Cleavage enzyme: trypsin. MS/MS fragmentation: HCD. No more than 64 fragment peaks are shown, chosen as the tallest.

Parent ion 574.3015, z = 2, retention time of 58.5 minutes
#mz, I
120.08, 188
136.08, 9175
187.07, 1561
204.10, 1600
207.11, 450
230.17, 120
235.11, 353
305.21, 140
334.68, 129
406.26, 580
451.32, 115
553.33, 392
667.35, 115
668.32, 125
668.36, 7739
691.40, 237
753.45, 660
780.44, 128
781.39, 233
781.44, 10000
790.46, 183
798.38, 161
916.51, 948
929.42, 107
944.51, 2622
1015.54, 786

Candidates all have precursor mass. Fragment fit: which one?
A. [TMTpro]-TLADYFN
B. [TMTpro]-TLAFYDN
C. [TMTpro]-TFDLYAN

Choice C, [TMTpro]-TFDLYAN. Matched b and y ions: 2 for A, 2 for B and 7 for C.

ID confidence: 99%
Identified fragments: 120.08 is Imm-F, 136.08 is Imm-Y, 187.07 is y2-NH3, 204.10 is y2, 207.11 is int(YA-CO), 235.11 is int(YA), 305.21 is tag ion, 406.26 is b1, 553.33 is b2, 668.36 is b3, 753.45 is a4, 781.44 is b4, 916.51 is a5, 944.51 is b5, 1015.54 is b6